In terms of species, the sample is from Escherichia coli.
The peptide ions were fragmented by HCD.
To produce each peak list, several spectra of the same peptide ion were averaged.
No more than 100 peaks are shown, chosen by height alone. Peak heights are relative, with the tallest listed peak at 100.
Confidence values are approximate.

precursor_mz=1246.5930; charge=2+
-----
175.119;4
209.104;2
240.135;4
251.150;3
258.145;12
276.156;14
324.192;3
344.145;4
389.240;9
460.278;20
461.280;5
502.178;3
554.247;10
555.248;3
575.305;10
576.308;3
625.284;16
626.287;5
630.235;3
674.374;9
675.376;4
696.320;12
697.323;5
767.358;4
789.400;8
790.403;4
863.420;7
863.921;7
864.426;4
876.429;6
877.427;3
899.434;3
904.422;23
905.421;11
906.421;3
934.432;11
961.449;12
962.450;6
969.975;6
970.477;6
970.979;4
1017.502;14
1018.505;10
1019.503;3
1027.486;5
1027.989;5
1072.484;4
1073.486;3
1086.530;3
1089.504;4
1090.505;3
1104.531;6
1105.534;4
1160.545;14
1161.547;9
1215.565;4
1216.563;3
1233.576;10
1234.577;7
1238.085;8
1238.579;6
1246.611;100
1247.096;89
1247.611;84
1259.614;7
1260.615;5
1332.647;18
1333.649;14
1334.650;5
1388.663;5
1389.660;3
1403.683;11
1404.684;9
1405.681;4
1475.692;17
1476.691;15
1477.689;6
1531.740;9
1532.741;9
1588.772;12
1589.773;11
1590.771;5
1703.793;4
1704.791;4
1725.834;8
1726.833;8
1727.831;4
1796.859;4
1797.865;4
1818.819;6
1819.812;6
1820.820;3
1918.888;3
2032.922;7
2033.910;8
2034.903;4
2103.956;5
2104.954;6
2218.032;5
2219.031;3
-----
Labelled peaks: y2 +EK (276.156) | y3 +I (389.240) | y4 +A (460.278) | y5 +D (575.305) | y6 +V (674.374) | y7 +D (789.400) | y9 +GD (961.449) | y10 +Q (1089.504) | y11 +A (1160.545) | y12 +V (1259.614) | y13 +E (1388.663) | y14 +S (1475.692) | y16 +HL (1725.834) | y16^2 (863.420) | y17 +A (1796.859) | y19^2 +AA (969.975) | y20^2 +D (1027.486) | b3 +Q(pyro)VI (324.192) | b5 +DD (554.247) | b6 +A (625.284) | b7 +A (696.320) | b8 +A (767.358) | b9 +H (904.422) | b10 +L (1017.502) | b11 +S (1104.531) | b12 +E (1233.576) | b13 +V (1332.647) | b14 +A (1403.683) | b15 +Q (1531.740) | b16 +G (1588.772) | b17 +D (1703.793) | b18 +D (1818.819) | b20 +VD (2032.922) | b21 +A (2103.956) | y2-18 (258.145) | y10-17 (1072.484) | b11-18 (1086.530) | b12-18 (1215.565) | a9 (876.429) | parent-17^2 (1238.085) | parent^2 (1246.611) | internal AH (209.104) | internal HL (251.150) | internal IDD (344.145) | y4 isotope (461.280) | b5 isotope (555.248) | y5 isotope (576.308) | b6 isotope (626.287) | y6 isotope (675.376) | b7 isotope (697.323) | y7 isotope (790.403) | y16^2 isotope (863.921) | y16^2 2nd isotope (864.426) | a9 isotope (877.427) | b9 isotope (905.421) | b9 2nd isotope (906.421) | y9 isotope (962.450) | y19^2 isotope (970.477) | y19^2 2nd isotope (970.979) | b10 isotope (1018.505) | b10 2nd isotope (1019.503) | y20^2 isotope (1027.989) | y10-17 isotope (1073.486) | y10 isotope (1090.505) | b11 isotope (1105.534) | y11 isotope (1161.547) | b12-18 isotope (1216.563) | b12 isotope (1234.577) | parent-17^2 isotope (1238.579) | parent^2 isotope (1247.096) | parent^2 2nd isotope (1247.611) | y12 isotope (1260.615) | b13 isotope (1333.649) | b13 2nd isotope (1334.650) | y13 isotope (1389.660) | b14 isotope (1404.684) | b14 2nd isotope (1405.681) | y14 isotope (1476.691) | y14 2nd isotope (1477.689) | b15 isotope (1532.741) | b16 isotope (1589.773) | b16 2nd isotope (1590.771) | b17 isotope (1704.791) | y16 isotope (1726.833) | y16 2nd isotope (1727.831) | y17 isotope (1797.865) | b18 isotope (1819.812) | b18 2nd isotope (1820.820) | b20 isotope (2033.910) | b20 2nd isotope (2034.903) | b21 isotope (2104.954)
Assignment: Q(pyro)VIDDAAAHLSEVAQGDDVDAIEK
Estimated confidence: secure
Other contenders: none
Calculated mass: 2491.1714 Da | Share of listed intensity explained: 96%